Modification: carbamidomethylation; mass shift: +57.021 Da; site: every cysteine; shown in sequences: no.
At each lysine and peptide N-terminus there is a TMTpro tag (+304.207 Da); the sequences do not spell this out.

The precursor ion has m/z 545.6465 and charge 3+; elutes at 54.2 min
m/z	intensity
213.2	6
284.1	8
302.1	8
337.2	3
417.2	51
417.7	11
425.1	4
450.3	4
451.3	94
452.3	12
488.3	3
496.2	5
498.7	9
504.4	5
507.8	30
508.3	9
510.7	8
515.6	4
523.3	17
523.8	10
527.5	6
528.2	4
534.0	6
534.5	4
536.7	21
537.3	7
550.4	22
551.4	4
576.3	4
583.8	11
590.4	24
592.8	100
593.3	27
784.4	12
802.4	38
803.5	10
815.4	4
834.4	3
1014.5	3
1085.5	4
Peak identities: y5^2+ at 417.2; b6^2+ at 450.3; y1 at 451.3; y1 13C at 452.3; b7-H2O^2+ at 498.7; b7^2+ at 507.8; y7^2+ at 523.3; b8-H2O^2+ at 534.5; y2 at 550.4; y2 13C at 551.4; b9-H2O^2+ at 583.8; b3 at 590.4; b9^2+ at 592.8; b5-H2O at 784.4; b5 at 802.4; b5 13C at 803.5; b7 at 1014.5; b8 at 1085.5
Best candidate: GVEPDPDAVK (near certain, 99%)
PTMs: only the fixed ones; Chemical formula: C60[13C]14H121N13[15N]4O23; Calculated monoisotopic mass: 1633.9172 Da; Bonds covered: 6 of 9; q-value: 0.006; From protein: Helicase-like (KY5_6034, A0A291QHH6); Taxon: Streptomyces formicae; Stretches of unproven order: G1-E3, P4-D5

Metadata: Biological source: Streptomyces formicae. The sample: material: whole-cell biomass; medium: SFM agar; time: 5 days growth. Proteins were digested with trypsin. Fragment spectra were generated by CID and measured on Orbitrap Eclipse. Low-resolution MS/MS; allow 0.5 m/z on fragment masses.